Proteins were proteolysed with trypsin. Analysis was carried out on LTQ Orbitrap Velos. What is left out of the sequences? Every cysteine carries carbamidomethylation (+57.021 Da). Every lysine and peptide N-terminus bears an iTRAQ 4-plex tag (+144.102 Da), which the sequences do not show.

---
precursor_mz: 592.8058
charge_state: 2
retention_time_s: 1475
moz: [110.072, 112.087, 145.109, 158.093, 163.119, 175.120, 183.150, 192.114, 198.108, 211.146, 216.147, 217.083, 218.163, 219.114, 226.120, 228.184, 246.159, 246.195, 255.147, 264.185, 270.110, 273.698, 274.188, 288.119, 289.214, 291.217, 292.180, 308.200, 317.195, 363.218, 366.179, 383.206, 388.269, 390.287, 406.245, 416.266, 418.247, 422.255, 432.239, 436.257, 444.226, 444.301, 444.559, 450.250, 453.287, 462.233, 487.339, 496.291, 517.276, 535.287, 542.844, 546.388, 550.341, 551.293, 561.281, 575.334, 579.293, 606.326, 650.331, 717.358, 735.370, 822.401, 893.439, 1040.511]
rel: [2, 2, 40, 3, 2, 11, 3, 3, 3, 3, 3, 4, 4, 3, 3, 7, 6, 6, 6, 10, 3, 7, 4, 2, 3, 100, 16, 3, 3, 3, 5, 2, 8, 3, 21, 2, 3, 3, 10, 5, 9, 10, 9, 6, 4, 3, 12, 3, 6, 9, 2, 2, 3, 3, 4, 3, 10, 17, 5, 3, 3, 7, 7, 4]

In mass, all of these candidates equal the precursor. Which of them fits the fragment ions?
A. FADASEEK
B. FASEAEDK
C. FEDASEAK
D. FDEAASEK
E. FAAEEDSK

B: FASEAEDK.

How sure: 99%
Annotated peaks: 145.109 (cleaved tag); 217.083 (internal SE); 264.185 (a1); 270.110 (internal ASE-H2O); 274.188 (y1-NH3); 288.119 (internal ASE); 291.217 (y1); 292.180 (b1); 363.218 (b2); 406.245 (y2); 422.255 (a3); 432.239 (b3-H2O); 450.250 (b3); 517.276 (y3-H2O); 535.287 (y3); 551.293 (a4); 561.281 (b4-H2O); 579.293 (b4); 606.326 (y4); 650.331 (b5); 717.358 (y5-H2O); 735.370 (y5); 822.401 (y6); 893.439 (y7)